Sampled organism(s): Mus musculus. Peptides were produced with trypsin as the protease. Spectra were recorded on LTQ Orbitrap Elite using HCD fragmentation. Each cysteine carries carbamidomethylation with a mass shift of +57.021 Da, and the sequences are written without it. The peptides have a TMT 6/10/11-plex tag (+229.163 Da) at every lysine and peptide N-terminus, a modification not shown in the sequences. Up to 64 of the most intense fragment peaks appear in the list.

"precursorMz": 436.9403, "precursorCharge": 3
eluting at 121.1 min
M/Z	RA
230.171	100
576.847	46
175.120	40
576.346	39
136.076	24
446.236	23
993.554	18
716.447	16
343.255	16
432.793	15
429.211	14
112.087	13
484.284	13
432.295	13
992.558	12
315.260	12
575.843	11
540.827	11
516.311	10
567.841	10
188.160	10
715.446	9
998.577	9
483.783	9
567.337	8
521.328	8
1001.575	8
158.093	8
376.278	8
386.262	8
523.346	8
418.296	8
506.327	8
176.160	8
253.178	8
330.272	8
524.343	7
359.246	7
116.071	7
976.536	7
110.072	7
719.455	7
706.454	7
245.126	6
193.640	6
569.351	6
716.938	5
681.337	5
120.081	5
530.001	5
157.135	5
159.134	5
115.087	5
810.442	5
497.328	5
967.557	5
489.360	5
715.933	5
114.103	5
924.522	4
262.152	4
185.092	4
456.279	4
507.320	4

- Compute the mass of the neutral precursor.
  1307.799 Da; that is (m/z − 1.00728) times 3.

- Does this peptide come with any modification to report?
  None.

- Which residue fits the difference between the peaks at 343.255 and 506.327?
  Measured gap 163.072 versus residue mass 163.063: a match to tyrosine (Y).

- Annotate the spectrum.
  y1 +R 175.12, y2 +S 262.15, y4 +PS 446.24, y6²⁺ +YK 483.78, b1 +I 343.26, b2 +Y 506.33, b3²⁺ +K 432.30, b5²⁺ +PS 524.34, y1-NH3 158.09, y2-NH3 245.13, y4-NH3 429.21, a1 315.26, immonium R-NH3 112.09, immonium Y 136.08, intact tag 230.17

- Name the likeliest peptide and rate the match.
  IYKPSSR
Conf.: good

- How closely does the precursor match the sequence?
  Error in ppm: +1.8 (calculated m/z 436.9395).